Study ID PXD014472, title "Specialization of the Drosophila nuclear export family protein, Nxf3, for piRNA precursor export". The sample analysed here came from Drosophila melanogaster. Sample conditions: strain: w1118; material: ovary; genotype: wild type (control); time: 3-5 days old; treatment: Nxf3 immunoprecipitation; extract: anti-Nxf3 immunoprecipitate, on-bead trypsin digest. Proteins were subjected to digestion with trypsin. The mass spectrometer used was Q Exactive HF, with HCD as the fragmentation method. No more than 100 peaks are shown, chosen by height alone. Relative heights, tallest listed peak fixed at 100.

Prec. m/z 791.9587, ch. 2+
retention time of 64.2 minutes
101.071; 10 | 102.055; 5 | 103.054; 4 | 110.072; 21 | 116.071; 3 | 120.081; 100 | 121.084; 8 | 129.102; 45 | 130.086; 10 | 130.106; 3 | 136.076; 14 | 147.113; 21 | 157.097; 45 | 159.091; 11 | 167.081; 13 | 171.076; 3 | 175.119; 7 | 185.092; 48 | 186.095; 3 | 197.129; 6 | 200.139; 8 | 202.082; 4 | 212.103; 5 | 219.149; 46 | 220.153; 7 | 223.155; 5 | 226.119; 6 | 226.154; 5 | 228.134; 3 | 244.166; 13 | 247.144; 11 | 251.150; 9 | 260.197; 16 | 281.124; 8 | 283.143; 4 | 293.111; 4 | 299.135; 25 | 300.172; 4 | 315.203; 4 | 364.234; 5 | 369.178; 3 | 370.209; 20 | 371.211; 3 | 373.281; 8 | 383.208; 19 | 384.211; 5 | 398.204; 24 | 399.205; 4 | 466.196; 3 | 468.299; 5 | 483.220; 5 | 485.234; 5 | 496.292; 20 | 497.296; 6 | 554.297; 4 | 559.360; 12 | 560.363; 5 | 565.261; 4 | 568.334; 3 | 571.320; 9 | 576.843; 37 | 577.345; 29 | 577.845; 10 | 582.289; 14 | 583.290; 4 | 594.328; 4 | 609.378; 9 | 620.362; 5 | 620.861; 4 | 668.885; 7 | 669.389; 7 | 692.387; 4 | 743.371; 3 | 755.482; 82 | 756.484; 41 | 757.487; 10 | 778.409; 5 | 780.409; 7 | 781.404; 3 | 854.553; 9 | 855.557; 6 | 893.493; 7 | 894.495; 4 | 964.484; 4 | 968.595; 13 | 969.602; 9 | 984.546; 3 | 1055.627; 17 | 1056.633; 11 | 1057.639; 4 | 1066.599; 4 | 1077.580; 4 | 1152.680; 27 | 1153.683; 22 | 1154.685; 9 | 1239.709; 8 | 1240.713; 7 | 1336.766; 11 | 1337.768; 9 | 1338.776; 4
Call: FVPSPSNVPVWIIK
How sure: high, 99%
PTMs: none
Calculated mass: 1581.8919 Da
Cleavages seen: 11 of 13
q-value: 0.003
Cleavage: one end was not made by the enzyme
Residues the ladder does not order: F1-V2, P9-V10
Peak labels:
* 120.08 = immonium F
* 121.08 = immonium F iso1
* 129.10 = y(1)-H2O
* 130.09 = y(1)-NH3
* 130.11 = y(1)-H2O iso1
* 147.11 = y(1)
* 157.10 = int(PS-CO)
* 159.09 = immonium W
* 167.08 = int(PS-H2O)
* 185.09 = int(PS)
* 186.10 = int(PS) iso1
* 197.13 = int(VP)
* 202.08 = int(SN)
* 219.15 = a(2)
* 220.15 = a(2) iso1
* 247.14 = b(2)
* 260.20 = y(2)
* 281.12 = int(PSN-H2O)
* 299.14 = int(PSN)
* 300.17 = int(WI)
* 369.18 = int(PSPS)
* 373.28 = y(3)
* 383.21 = int(PVW)
* 384.21 = int(PVW) iso1
* 398.20 = int(PSNV)
* 399.21 = int(PSNV) iso1
* 483.22 = int(PSPSN)
* 496.29 = int(PVWI)
* 497.30 = int(PVWI) iso1
* 559.36 = y(4)
* 560.36 = y(4) iso1
* 568.33 = y(10)-NH3(2+)
* 576.84 = y(10)(2+)
* 577.35 = y(10)(2+) iso1
* 577.85 = y(10)(2+) iso2
* 582.29 = int(PSPSNV)
* 583.29 = int(PSPSNV) iso1
* 594.33 = int(PSNVPV)
* 609.38 = int(PVWII)
* 620.36 = y(11)(2+)
* 620.86 = y(11)(2+) iso1
* 668.89 = y(12)(2+)
* 669.39 = y(12)(2+) iso1
* 755.48 = y(6)
* 756.48 = y(6) iso1
* 757.49 = y(6) iso2
* 854.55 = y(7)
* 855.56 = y(7) iso1
* 968.60 = y(8)
* 969.60 = y(8) iso1
* 1055.63 = y(9)
* 1056.63 = y(9) iso1
* 1057.64 = y(9) iso2
* 1152.68 = y(10)
* 1153.68 = y(10) iso1
* 1154.69 = y(10) iso2
* 1239.71 = y(11)
* 1240.71 = y(11) iso1
* 1336.77 = y(12)
* 1337.77 = y(12) iso1
* 1338.78 = y(12) iso2